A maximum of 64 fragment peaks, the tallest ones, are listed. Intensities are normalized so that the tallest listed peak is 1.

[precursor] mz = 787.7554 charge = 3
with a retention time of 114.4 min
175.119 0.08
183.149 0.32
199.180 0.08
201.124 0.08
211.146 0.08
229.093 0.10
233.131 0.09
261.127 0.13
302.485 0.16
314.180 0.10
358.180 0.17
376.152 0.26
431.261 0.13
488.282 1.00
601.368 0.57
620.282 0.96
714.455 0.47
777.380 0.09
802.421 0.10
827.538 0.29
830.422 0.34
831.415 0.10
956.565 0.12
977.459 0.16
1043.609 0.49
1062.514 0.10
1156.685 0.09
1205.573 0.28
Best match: ERGYNPIM(+15.99)IDLSELLLGGGGIK [near certain]
Mods: oxidation on M8
Formula: C104H173N27O33S
Calculated mass: 2360.2410 Da
Precursor mass error: +1.4 ppm
Explained intensity: 90%
Peak annotations: 183.149 int(PI-CO), 201.124 int(LS), 211.146 int(PI), 229.093 int(GGGG), 233.131 int(IM(+15.99)-CO), 261.127 int(IM(+15.99)), 358.180 int(PIM(+15.99)), 376.152 int(M(+15.99)ID), 431.261 y5+, 488.282 y6+, 601.368 y7+, 620.282 b5+, 714.455 y8+, 802.421 a7+, 827.538 y9+, 830.422 b7+, 956.565 y10+, 977.459 b8+, 1043.609 y11+, 1156.685 y12+, 1205.573 b10+

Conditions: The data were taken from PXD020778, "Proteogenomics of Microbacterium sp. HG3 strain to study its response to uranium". Sample from Microbacterium sp. Digestion of the proteins employed trypsin. The instrument was Q Exactive HF.